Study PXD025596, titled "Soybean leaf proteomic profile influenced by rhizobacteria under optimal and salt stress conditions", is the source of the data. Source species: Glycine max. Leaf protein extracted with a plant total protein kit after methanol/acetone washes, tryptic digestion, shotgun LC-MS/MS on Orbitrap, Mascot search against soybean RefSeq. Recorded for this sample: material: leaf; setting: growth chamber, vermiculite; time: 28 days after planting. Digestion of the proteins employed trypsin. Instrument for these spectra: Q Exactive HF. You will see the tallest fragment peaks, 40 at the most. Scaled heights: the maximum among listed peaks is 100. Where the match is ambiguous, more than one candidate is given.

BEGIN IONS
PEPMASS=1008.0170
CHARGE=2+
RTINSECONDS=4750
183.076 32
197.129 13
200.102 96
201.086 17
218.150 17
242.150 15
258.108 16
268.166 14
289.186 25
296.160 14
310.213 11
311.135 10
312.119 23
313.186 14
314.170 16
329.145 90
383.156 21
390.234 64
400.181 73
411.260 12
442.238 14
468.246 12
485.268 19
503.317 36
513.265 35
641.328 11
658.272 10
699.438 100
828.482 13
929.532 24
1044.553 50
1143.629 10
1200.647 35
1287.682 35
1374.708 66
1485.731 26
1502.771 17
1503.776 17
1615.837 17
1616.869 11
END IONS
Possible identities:
- AQEALQSSGVDTEPVITAAK [99%]
Chemical formula: C85H143N23O33
Calculated monoisotopic mass: 2014.0219 Da
Mass error: -1.2 ppm
Intensity explained: 95%
Bonds covered: 16 of 19
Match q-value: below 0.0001
Order not shown by the fragments: A1-Q2, P14-V15, A19-K20
Labelled peaks:
  183.076 b2-NH3
  197.129 internal PV
  200.102 b2
  201.086 internal EA
  218.150 y2
  242.150 internal LQ
  258.108 internal QE
  289.186 y3
  296.160 internal EAL-H2O
  310.213 internal PVI
  311.135 b3-H2O
  312.119 b3-NH3
  313.186 internal ALQ
  314.170 internal EAL
  329.145 b3
  383.156 b4-NH3
  390.234 y4
  400.181 b4
  411.260 internal PVIT
  485.268 a5
  503.317 y5
  513.265 b5
  641.328 b6
  699.438 y7
  828.482 y8
  929.532 y9
  1044.553 y10
  1143.629 y11
  1200.647 y12
  1287.682 y13
  1374.708 y14
  1485.731 y15-NH3
  1502.771 y15
  1503.776 y15 13C
  1615.837 y16